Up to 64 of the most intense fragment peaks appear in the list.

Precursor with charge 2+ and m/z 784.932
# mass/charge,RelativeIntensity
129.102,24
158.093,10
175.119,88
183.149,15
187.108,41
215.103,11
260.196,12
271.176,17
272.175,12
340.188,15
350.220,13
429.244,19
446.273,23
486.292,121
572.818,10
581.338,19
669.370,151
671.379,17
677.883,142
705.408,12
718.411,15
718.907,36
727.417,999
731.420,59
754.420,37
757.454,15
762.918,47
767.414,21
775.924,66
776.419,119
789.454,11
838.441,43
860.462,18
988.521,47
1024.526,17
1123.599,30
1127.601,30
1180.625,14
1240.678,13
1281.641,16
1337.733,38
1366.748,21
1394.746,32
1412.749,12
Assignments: y1 +R 175.119, y4 +GTL 446.273, y6 +WV 731.420, y7 +E 860.462, y8 +Q 988.521, y9^2 +R 572.818, y11^2 +PI 677.883, y12^2 +V 727.417, b2 +DV 215.103, b5 +PIR 581.338, b7 +QE 838.441, b8 +W 1024.526, b9 +V 1123.599, b12 +GTL 1394.746, y1-NH3 158.093, y2-NH3 271.176, y4-NH3 429.244, y9-NH3 1127.601, y10-NH3 1240.678, y11-NH3 1337.733, y11-NH3^2 669.370, y12-H2O^2 718.411, y12-NH3^2 718.907, a2 187.108, a12 1366.748, parent-H2O^2 775.924, parent-NH3^2 776.419
Top candidate: DVPIRQEWVGTLR, secure
Modifications: none
Formula: C70H113N21O20
Intensity explained: 84%
Taxon: Akkermansia muciniphila

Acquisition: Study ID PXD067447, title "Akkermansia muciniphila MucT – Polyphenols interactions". The sample is from Akkermansia muciniphila ATCC BAA-835. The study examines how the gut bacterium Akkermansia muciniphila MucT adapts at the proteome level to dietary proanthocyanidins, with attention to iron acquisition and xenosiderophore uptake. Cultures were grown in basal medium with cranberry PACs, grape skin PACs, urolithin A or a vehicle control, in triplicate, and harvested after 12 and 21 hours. Recorded for this sample: strain: MucT (ATCC BAA-835); material: cells; medium: basal medium; treatment: vehicle control; time: 12 h. Protein cleavage by trypsin. Spectra were recorded on Orbitrap Exploris 480 using HCD fragmentation.